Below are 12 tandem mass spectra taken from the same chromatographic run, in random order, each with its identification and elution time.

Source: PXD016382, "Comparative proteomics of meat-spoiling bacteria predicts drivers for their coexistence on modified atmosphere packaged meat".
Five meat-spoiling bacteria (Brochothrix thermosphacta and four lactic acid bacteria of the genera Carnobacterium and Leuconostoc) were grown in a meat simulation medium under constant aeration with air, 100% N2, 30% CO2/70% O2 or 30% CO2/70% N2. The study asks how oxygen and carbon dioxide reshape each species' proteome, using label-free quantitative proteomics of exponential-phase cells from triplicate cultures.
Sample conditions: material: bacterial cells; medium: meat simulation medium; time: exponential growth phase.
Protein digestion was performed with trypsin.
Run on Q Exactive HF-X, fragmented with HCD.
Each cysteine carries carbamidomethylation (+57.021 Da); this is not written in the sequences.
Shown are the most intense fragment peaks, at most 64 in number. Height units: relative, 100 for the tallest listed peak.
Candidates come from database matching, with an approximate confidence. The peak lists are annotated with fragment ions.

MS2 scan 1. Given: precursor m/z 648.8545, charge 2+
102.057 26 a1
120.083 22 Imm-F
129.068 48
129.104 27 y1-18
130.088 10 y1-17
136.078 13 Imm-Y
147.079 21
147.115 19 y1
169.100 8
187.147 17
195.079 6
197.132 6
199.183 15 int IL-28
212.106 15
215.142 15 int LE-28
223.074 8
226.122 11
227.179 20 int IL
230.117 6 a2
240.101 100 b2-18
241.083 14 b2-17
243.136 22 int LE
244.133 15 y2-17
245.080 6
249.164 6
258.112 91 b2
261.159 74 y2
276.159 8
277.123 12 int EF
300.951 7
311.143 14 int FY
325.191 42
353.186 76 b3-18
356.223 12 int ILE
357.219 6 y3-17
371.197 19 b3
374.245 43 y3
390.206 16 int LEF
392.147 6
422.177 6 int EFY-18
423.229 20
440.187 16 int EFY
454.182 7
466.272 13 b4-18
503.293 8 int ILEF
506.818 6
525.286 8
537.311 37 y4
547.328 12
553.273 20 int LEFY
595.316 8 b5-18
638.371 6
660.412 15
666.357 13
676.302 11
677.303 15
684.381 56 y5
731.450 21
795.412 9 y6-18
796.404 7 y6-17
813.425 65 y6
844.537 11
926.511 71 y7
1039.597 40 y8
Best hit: EQILEFYINK
Confidence: 0.99
Alternatives: nothing close
Recorded at 54.0 min

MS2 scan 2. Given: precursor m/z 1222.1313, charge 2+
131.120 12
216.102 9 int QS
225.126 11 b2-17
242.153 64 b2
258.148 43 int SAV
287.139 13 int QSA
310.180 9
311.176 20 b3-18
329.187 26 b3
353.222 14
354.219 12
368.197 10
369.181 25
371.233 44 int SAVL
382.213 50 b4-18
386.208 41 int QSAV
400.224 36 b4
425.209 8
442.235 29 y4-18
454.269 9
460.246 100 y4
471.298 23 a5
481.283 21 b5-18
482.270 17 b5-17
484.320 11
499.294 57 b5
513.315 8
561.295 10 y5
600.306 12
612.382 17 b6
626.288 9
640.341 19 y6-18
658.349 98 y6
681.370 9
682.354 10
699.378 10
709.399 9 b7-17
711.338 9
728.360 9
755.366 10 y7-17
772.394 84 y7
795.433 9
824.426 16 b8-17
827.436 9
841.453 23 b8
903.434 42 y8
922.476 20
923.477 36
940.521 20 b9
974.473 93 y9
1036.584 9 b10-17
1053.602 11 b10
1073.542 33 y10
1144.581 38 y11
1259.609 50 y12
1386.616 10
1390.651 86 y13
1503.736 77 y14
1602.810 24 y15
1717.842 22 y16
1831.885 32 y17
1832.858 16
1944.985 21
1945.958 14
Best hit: IQSAVLNDVIMDAVAMNPTPTDK
Confidence: 0.99
Alternatives: nothing close
Recorded at 63.6 min

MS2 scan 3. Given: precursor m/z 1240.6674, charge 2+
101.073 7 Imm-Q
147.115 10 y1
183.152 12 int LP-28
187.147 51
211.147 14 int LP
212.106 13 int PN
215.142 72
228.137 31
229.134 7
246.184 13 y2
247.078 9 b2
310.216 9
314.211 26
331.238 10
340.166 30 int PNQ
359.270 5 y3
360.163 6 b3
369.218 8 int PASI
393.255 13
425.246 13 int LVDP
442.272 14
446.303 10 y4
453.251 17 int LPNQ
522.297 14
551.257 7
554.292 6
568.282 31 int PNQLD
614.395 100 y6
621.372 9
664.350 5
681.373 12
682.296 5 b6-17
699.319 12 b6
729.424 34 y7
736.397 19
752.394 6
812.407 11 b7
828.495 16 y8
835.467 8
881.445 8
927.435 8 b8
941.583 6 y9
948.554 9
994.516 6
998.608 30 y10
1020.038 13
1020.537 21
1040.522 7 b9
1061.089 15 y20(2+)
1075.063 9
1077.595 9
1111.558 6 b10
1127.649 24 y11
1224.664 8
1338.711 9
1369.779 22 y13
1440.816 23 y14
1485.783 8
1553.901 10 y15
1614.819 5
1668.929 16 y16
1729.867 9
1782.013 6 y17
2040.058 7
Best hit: MDLPNQLDLAELEGLVDPASIVK
Confidence: 0.99
Alternatives: nothing close
Recorded at 69.2 min

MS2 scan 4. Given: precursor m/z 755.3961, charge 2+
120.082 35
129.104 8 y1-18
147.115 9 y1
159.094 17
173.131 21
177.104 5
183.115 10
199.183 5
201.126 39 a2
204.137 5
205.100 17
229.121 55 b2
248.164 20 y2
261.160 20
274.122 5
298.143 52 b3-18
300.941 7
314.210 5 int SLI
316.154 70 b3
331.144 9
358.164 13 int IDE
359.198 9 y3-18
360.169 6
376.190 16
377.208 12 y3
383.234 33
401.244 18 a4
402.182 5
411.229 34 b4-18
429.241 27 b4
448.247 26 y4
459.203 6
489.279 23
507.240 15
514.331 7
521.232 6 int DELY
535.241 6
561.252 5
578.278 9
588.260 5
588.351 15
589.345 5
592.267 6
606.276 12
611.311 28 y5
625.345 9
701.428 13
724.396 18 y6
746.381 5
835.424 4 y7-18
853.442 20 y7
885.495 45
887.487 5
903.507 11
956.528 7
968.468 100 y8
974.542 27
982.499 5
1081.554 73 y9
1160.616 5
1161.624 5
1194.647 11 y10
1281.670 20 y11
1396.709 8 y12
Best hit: LDSLIDELYAETK
Confidence: 0.99
Alternatives: nothing close
Recorded at 59.5 min

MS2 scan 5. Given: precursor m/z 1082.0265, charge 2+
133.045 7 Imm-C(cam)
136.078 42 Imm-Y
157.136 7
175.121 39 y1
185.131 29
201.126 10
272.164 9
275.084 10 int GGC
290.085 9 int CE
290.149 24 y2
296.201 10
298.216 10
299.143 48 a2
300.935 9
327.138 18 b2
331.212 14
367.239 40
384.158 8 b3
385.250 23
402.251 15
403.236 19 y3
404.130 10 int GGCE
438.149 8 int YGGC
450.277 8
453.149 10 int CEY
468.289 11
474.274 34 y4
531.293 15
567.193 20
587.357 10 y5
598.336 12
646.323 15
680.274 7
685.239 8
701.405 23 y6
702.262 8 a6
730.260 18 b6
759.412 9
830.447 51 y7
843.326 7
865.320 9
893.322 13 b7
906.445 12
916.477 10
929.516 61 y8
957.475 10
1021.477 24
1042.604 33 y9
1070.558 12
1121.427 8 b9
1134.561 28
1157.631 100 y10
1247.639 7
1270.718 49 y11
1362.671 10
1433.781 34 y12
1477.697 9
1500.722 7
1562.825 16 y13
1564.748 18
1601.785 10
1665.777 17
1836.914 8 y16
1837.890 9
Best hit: YYGGCEYIDIVENLAIDR
Confidence: 0.99
Alternatives: nothing close
Apparently also in the isolation window: IALSLTSDDILDM[Oxidation]LDEAGVR (2+, m/z 1082.06): b2 at 185.131 | b3 at 298.216 | y3 at 331.212 | b4 at 385.250 | y4 at 402.251 | y5 at 531.293 | y6 at 646.323 | y7 at 759.412 | y8 at 906.445 | b9 at 916.477 | y9 at 1021.477 | y10 at 1134.561 | y11 at 1247.639 | y12 at 1362.671 | y13 at 1477.697 | y15 at 1665.777
Recorded at 63.3 min

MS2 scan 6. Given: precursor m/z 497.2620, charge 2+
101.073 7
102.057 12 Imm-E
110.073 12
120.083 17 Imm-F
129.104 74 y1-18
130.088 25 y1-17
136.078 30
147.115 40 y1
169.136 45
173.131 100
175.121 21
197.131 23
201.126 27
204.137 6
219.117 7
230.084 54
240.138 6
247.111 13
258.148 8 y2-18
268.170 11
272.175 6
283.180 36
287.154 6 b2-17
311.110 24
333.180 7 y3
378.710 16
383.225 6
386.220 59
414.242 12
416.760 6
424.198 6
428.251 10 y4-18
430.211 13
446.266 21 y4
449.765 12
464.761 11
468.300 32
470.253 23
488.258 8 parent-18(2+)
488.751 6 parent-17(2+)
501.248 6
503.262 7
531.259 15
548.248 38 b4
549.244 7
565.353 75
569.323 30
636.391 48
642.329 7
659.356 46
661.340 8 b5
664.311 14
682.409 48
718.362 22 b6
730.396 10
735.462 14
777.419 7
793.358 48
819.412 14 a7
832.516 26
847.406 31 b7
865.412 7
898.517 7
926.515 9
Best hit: FREDLGEK
Confidence: 0.99
Alternatives: nothing close
Apparently also in the isolation window: RSGETKPVAPPVPR (3+, m/z 497.63): y1 at 175.121 | y2 at 272.175 | b4 at 430.211 | y4 at 468.300 | b5 at 531.259 | y5 at 565.353 | y6 at 636.391 | b6 at 659.356 | y7 at 735.462 | y8 at 832.516 | b9 at 926.515
Recorded at 28.8 min

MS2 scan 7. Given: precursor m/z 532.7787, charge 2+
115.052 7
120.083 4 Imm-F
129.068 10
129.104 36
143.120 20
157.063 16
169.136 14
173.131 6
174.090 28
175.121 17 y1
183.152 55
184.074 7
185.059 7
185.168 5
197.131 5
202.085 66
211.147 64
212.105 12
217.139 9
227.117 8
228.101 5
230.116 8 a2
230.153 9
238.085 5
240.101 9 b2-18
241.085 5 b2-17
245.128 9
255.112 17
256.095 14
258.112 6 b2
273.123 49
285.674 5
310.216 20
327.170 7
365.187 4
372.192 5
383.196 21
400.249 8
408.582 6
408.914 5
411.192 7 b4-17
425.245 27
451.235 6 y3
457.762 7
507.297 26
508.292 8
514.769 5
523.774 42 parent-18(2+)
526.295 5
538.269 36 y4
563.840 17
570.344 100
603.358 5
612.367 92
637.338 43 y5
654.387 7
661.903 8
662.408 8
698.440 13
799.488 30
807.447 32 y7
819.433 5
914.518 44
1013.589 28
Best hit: QEGIVSFER
Confidence: 0.99
Alternatives: nothing close
Apparently also in the isolation window: NSAVPLVDTKPLNAR (3+, m/z 532.31): b2 at 202.085 | b3 at 273.123 | b4 at 372.192 | y5 at 570.344 | y6 at 698.440 | y7 at 799.488 | y8 at 914.518 | y9 at 1013.589
Recorded at 41.7 min

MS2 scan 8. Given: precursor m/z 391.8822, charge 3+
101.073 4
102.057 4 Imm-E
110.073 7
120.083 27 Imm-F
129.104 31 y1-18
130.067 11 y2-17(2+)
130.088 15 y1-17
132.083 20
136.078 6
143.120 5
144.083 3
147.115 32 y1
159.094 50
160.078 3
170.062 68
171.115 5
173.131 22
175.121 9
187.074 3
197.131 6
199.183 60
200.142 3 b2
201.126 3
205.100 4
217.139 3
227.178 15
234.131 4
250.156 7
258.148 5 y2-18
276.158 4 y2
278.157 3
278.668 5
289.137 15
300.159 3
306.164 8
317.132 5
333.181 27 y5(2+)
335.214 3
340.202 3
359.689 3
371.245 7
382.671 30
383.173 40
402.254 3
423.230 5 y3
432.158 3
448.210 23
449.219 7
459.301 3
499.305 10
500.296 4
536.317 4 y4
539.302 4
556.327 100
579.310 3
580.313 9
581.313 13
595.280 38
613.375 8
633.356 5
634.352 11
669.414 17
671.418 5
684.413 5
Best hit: AKPDPEIFEK
Confidence: 0.99
Alternatives: nothing close
Recorded at 35.3 min

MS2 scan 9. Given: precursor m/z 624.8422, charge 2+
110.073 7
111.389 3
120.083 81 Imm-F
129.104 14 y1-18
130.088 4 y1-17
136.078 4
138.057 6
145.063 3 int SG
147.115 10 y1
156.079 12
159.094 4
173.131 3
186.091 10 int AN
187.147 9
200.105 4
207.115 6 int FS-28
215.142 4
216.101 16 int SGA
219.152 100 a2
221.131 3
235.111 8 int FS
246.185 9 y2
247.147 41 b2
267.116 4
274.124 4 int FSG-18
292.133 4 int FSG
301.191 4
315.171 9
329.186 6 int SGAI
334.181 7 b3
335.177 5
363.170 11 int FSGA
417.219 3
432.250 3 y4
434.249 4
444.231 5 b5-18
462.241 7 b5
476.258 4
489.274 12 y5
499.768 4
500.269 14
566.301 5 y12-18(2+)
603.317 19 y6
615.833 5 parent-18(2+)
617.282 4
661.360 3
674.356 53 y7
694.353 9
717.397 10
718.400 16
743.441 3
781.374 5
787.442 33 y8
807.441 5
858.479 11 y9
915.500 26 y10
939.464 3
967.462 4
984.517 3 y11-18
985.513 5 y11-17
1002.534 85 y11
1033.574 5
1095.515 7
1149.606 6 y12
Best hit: VFSGAIANGGEVK
Confidence: 0.99
Alternatives: nothing close
Recorded at 38.1 min

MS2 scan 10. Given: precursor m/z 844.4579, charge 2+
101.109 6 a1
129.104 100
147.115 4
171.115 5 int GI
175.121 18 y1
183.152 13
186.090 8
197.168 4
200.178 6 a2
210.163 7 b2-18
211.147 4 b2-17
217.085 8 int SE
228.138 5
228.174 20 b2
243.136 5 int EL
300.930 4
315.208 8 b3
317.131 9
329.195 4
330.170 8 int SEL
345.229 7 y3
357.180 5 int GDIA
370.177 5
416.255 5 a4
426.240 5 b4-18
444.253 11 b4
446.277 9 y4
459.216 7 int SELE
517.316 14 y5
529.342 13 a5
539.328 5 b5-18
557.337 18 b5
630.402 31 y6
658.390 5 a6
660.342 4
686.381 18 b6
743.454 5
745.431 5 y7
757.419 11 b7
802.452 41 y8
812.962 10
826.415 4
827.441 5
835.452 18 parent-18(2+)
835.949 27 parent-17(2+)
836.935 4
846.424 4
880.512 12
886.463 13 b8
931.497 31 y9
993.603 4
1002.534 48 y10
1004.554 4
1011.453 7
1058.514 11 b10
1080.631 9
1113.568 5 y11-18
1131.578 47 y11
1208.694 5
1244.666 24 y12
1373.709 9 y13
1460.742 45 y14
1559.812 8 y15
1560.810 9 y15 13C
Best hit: KVSELEAEGDIATGIR
Confidence: 0.99
Alternatives: nothing close
Recorded at 42.6 min

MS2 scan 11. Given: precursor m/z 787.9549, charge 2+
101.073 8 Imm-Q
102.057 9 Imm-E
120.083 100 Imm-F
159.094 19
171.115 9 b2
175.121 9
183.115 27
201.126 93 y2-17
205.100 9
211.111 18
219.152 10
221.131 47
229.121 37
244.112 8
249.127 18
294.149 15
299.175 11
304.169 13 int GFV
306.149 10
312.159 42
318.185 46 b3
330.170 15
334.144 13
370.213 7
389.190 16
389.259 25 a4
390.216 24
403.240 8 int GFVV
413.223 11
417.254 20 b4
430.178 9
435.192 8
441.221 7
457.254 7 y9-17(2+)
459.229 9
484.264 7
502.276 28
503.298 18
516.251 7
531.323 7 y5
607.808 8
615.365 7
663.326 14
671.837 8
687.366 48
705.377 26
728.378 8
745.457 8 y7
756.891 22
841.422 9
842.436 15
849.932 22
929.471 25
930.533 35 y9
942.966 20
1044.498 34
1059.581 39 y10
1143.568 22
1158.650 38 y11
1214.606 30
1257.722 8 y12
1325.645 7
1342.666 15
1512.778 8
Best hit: LGFVVEGQTLAELAK
Confidence: 0.99
Alternatives: nothing close
Recorded at 58.0 min

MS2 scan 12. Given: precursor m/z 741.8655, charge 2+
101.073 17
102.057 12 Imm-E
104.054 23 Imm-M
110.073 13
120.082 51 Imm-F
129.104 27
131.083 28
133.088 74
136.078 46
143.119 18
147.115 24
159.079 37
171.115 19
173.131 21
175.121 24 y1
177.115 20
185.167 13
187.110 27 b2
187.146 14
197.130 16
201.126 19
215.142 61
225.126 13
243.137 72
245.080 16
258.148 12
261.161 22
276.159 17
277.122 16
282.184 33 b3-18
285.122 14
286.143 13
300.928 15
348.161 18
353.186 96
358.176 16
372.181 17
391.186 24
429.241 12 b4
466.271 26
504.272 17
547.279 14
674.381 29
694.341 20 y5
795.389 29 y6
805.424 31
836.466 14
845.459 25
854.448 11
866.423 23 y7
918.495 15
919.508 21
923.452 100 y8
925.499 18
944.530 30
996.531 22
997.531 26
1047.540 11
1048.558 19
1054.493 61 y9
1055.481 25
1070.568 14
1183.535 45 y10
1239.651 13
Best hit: VSIEMGATFGWER
Confidence: 0.99
Alternatives: nothing close
Recorded at 56.3 min